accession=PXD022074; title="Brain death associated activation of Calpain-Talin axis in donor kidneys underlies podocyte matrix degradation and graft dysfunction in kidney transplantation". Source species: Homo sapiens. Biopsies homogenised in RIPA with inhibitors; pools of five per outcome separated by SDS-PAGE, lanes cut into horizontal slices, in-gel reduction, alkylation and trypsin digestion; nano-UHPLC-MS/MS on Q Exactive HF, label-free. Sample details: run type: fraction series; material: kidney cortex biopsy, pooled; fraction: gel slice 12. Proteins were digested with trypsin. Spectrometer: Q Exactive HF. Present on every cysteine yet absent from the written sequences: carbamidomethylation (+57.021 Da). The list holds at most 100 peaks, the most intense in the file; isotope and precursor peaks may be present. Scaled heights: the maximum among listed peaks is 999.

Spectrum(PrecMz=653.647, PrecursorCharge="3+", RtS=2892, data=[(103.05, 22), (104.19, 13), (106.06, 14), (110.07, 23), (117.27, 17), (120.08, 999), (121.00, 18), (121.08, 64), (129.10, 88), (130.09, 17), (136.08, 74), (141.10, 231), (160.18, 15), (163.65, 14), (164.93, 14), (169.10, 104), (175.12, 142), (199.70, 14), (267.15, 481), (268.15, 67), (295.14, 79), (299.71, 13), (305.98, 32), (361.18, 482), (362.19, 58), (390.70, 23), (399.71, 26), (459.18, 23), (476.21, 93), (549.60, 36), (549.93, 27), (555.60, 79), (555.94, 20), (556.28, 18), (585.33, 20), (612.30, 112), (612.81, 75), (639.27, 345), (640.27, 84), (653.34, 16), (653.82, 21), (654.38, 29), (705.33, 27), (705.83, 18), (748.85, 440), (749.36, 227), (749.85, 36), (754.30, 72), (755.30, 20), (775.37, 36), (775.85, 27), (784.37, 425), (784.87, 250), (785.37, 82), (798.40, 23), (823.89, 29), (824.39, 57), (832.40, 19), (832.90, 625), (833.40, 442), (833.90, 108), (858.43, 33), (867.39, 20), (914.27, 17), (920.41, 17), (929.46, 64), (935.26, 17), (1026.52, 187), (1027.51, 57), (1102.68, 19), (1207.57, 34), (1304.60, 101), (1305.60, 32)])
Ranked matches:
* FFPASADRTVIDYN[Deamidated]GER (prob. 0.99)
Molecular formula: C87H127N23O29
Bond coverage: 11 of 16
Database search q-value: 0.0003
Precursor neutral mass: 1957.919 Da
Fragment annotation:
* 175.12 = y1
* 361.18 = y3
* 476.21 = y4
* 639.27 = y5
* 754.30 = y6
* 867.39 = y7
* 612.30 = y10(2+)
* 705.33 = y12(2+)
* 748.85 = y13(2+)
* 784.37 = y14(2+)
* 832.90 = y15(2+)
* 555.60 = y15(3+)
* 295.14 = b2
* 459.18 = y4-17
* 775.37 = y14-18(2+)
* 775.85 = y14-17(2+)
* 823.89 = y15-18(2+)
* 824.39 = y15-17(2+)
* 267.15 = a2
* 141.10 = internal PA-28
* 169.10 = internal PA
* 120.08 = imm F
* 136.08 = imm Y
* 121.08 = imm F iso1
* 268.15 = a2 iso1
* 362.19 = y3 iso1
* 612.81 = y10(2+) iso1
* 640.27 = y5 iso1
* 705.83 = y12(2+) iso1
* 749.36 = y13(2+) iso1
* 755.30 = y6 iso1
* 784.87 = y14(2+) iso1
* 785.37 = y14(2+) iso2
* 833.40 = y15(2+) iso1
* 833.90 = y15(2+) iso2